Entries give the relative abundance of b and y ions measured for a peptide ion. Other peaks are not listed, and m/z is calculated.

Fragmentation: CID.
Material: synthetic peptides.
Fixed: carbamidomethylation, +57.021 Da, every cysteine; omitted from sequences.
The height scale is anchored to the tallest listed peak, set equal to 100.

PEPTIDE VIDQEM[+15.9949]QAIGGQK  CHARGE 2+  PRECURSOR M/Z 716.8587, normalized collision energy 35
	1286.60(11%) (b12)
	1220.56(33%) (y11)
	1158.55(3%) (b11)
	1105.53(9%) (y10)
	1101.52(10%) (b10)
	1044.50(62%) (b9)
	977.47(25%) (y9)
	931.42(23%) (b8)
	860.38(8%) (b7)
	848.43(25%) (y8)
	732.32(4%) (b6)
	701.39(21%) (y7)
	667.32(9%) (y12^2+)
	610.78(75%) (y11^2+)
	585.29(11%) (b5)
	573.34(20%) (y6)
	553.27(10%) (y10^2+)
	502.30(34%) (y5)
	456.25(5%) (b4)
	389.21(100%) (y4)
	332.19(9%) (y3)
	328.19(4%) (b3)
	275.17(2%) (y2)
	213.16(4%) (b2)

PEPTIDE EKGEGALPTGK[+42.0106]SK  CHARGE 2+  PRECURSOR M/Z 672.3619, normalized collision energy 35
	1197.61(6%) (b12)
	1110.58(6%) (b11)
	1086.58(38%) (y11)
	1029.56(6%) (y10)
	940.47(2%) (b10)
	900.51(30%) (y9)
	883.45(2%) (b9)
	843.49(7%) (y8)
	782.40(1%) (b8)
	772.46(29%) (y7)
	685.35(10%) (b7)
	659.37(100%) (y6)
	607.84(16%) (y12^2+)
	599.31(2%) (b12^2+)
	572.27(5%) (b6)
	562.32(2%) (y5)
	555.79(2%) (b11^2+)
	543.79(5%) (y11^2+)
	515.28(1%) (y10^2+)
	501.23(9%) (b5)
	461.27(5%) (y4)
	444.21(8%) (b4)
	404.25(2%) (y3)
	343.18(1%) (b7^2+)
	315.17(4%) (b3)
	258.14(4%) (b2)
	234.14(4%) (y2)

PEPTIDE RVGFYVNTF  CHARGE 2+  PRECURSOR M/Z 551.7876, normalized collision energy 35
	937.49(33%) (b8)
	836.44(25%) (b7)
	722.40(31%) (b6)
	643.31(8%) (y5)
	623.33(12%) (b5)
	480.25(5%) (y4)
	469.25(100%) (b8^2+)
	460.27(34%) (b4)
	418.72(3%) (b7^2+)
	381.18(11%) (y3)
	361.70(2%) (b6^2+)
	313.20(1%) (b3)
	267.13(15%) (y2)
	166.09(8%) (y1)

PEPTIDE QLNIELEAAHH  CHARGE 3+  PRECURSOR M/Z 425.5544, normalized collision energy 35
	840.45(2%) (b7)
	806.38(4%) (y7)
	711.40(5%) (b6)
	677.34(29%) (y6)
	598.32(17%) (b5)
	573.80(7%) (y10^2+)
	564.25(56%) (y5)
	560.29(5%) (b10^2+)
	517.26(59%) (y9^2+)
	469.28(7%) (b4)
	460.24(24%) (y8^2+)
	435.21(59%) (y4)
	403.69(79%) (y7^2+)
	364.17(28%) (y3)
	356.19(4%) (b3)
	339.17(100%) (y6^2+)
	293.14(7%) (y2)
	282.63(11%) (y5^2+)
	242.15(4%) (b2)
	218.11(12%) (y4^2+)
	182.59(3%) (y3^2+)
	156.08(14%) (y1)